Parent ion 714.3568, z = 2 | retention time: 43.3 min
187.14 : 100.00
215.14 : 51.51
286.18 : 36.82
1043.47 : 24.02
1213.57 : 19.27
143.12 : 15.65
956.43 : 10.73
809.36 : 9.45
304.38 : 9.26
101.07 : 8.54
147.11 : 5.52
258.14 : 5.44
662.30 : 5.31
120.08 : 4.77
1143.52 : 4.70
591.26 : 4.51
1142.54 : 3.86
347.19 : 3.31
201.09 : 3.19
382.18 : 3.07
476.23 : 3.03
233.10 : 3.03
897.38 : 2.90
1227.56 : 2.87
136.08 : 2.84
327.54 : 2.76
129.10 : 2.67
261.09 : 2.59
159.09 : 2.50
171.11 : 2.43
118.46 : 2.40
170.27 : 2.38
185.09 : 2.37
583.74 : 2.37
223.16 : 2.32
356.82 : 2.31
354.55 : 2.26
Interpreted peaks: 147.11 [y1], 347.19 [y3], 476.23 [y4], 591.26 [y5], 662.30 [y6], 809.36 [y7], 956.43 [y8], 1043.47 [y9], 1142.54 [y10], 1213.57 [y11], 215.14 [b2], 286.18 [b3], 129.10 [y1-H2O], 258.14 [y2-H2O], 187.14 [a2], 143.12 [internal AV-CO], 171.11 [internal AV], 201.09 [internal EA], 382.18 [internal SFF], 120.08 [immonium F]
Match: TIAVSFFADEAEK
Assignment confidence: 99%
Molecular formula: C65H98N14O22 | Calculated monoisotopic mass: 1426.6980 Da | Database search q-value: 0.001 | Order not shown by the fragments: T1-I2, A11-E12

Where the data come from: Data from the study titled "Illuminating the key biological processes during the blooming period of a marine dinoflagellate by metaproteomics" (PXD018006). Biological source: Prorocentrum donghaiense. Sample details: material: cells (field phytoplankton); setting: coastal sea, dinoflagellate bloom area; extract: tryptic peptides, high-pH reversed-phase fraction. Digestion protease: trypsin. Which instrument and fragmentation? Q Exactive HF and HCD.